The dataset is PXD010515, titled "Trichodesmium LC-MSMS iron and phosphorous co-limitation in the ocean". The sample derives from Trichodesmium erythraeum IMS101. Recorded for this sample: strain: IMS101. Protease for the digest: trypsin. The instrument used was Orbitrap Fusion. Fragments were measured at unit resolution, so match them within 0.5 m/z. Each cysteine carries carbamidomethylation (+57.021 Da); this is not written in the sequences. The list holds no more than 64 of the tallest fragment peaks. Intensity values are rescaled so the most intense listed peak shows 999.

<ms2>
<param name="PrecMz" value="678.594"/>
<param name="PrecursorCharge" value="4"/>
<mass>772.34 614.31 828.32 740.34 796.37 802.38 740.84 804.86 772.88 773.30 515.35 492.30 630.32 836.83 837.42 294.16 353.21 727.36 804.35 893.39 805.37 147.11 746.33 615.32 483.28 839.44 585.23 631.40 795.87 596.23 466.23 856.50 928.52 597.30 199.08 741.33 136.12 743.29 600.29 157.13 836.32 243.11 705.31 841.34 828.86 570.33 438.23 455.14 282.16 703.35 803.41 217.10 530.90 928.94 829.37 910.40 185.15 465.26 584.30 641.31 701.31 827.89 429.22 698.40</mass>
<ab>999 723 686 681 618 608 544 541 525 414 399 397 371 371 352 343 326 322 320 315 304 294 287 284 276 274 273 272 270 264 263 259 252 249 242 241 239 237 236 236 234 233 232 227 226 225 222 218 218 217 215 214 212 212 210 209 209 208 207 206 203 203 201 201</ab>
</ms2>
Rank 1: QVAAIMLEALQGEGGIRPGDM[+15.9949]TYFK [99%]
Modified residues: oxidation on M21
Formula: C119H191N31O37S2
Calculated monoisotopic mass: 2710.3459 Da
Matched intensity: 33%
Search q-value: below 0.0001
Protein's organism: Trichodesmium erythraeum
Observed mass: 2710.347 Da
Residues whose order the peaks leave open: Q1-I5, G12-D20, M21-Y23
Annotation:
mz,ion
772.34,y14^2
614.31,b6
515.35,y14^3
836.83,y15^2
294.16,y2
353.21,b4-NH3 or y5^2
727.36,b7
893.39,y16^2
147.11,y1
615.32,b6 isotope
483.28,b5
839.44,b8-NH3
466.23,b5-NH3
856.50,b8
928.52,y17^2
136.12,immonium Y
705.31,y5
282.16,b3-NH3
465.26,b5-H2O